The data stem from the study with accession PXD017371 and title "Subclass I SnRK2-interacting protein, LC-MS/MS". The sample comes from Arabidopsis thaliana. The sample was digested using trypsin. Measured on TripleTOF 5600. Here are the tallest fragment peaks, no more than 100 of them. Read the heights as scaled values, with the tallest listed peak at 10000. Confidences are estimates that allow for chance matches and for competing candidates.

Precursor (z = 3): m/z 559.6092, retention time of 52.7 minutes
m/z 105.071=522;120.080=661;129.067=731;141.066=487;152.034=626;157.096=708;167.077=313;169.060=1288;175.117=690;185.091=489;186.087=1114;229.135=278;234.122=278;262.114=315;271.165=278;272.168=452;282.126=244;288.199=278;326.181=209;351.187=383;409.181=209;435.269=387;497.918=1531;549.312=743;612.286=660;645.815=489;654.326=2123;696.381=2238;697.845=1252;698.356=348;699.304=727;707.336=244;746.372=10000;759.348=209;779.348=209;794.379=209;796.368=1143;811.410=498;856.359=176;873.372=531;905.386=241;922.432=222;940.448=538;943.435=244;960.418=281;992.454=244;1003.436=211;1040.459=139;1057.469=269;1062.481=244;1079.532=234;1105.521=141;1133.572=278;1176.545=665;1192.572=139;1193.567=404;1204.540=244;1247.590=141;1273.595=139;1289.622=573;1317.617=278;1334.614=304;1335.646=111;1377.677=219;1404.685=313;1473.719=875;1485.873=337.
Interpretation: GQPSPNREDFNFLR
Estimated probability: 99%
Modifications: none; Calculated mass: 1675.8067 Da; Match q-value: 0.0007; Measured neutral mass: 1675.806 Da; Stretches of unproven order: G1-Q2, P5-R7
Annotated peaks: imm(F) at 120.080; internal PS-28 at 157.096; b2-17 at 169.060; y1 at 175.117; internal PS at 185.091; b2 at 186.087; y2 at 288.199; y3 at 435.269; y12^3 at 497.918; y4 at 549.312; y10-17^2 at 645.815; y10^2 at 654.326; y5 at 696.381; y11^2 at 697.845; y12^2 at 746.372; y6-17 at 794.379; y6 at 811.410; y7-18 at 922.432; y7 at 940.448; y8-17 at 1079.532; y9-18 at 1192.572; y9-17 at 1193.567; y10-18 at 1289.622; y12-18 at 1473.719